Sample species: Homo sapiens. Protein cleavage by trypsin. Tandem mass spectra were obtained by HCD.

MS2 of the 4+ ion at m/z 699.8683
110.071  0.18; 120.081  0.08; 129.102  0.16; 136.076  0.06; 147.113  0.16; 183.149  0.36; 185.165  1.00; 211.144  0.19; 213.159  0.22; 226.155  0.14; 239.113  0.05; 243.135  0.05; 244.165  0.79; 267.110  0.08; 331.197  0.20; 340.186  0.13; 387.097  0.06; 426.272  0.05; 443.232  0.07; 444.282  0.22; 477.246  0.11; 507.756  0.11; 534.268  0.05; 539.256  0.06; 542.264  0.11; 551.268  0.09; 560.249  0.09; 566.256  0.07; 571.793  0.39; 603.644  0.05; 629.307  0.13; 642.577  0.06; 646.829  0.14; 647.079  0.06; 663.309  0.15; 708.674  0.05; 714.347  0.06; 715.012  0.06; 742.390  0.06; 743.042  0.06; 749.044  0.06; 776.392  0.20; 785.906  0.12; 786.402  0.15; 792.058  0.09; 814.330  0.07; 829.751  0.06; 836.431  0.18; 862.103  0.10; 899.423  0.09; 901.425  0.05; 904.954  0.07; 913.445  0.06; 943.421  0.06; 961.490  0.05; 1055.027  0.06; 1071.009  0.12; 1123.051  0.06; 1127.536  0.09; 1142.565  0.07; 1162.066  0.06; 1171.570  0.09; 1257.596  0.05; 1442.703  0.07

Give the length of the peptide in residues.
26 residues in total.

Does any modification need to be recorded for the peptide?
Yes. The peptide carries the following: deamidation on N15.

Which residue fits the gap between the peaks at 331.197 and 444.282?
Difference 113.085, in line with leucine or isoleucine (L/I) (residue mass 113.084).

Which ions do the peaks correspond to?
147.11 [y1], 244.17 [y2], 331.20 [y3], 444.28 [y4], 571.79 [y11^2], 1257.60 [y12], 629.31 [y12^2], 742.39 [y14^2], 785.91 [y15^2], 836.43 [y16^2], 904.95 [y17^2], 603.64 [y17^3], 749.04 [y21^3], 792.06 [y22^3], 829.75 [y23^3], 862.10 [y24^3], 646.83 [y24^4], 213.16 [b2], 129.10 [y1-H2O], 226.16 [y2-H2O], 426.27 [y4-H2O], 185.17 [a2], 183.15 [int. PL-CO], 211.14 [int. PL], 239.11 [int. HT], 243.14 [int. LE], 267.11 [int. EH], 340.19 [int. PLE], 477.25 [int. PLEH], 534.27 [int. PLEHG], 663.31 [int. PLEHGE], 110.07 [Imm-H], 647.08 [y24^4 iso1], 786.40 [y15^2 iso1]

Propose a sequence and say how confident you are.
LVPLEHGEIHTSLIN[+0.9840]GRPSADDLSPK (high)